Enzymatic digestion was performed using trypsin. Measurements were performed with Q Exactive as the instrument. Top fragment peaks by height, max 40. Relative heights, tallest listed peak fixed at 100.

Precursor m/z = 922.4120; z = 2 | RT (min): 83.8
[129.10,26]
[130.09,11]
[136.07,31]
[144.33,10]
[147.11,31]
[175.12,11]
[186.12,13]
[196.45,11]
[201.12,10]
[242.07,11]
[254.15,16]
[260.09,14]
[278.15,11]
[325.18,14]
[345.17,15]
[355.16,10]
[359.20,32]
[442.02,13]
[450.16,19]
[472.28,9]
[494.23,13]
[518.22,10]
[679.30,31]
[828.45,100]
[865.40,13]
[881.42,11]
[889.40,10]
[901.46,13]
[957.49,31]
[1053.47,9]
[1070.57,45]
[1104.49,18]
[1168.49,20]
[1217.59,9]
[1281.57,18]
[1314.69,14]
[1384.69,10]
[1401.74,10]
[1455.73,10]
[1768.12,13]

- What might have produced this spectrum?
  * YGNDLLDM(+15.99)QVGQTDMK - 99%

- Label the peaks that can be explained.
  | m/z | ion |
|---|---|
| 129.10 | y1-H2O |
| 130.09 | y1-NH3 |
| 136.07 | immonium Y |
| 147.11 | y1 |
| 278.15 | y2 |
| 450.16 | b4 |
| 494.23 | y4 |
| 679.30 | y6 |
| 889.40 | y8-NH3 |
| 1053.47 | y9 |
| 1104.49 | y10-CH4SO |
| 1168.49 | y10 |
| 1281.57 | y11 |

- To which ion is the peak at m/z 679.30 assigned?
  m/z 679.30: y6, the last 6 residues (GQTDMK), charge 1+.

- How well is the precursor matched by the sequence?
  Since the calculated m/z is 922.4137, the error works out to -1.8 ppm.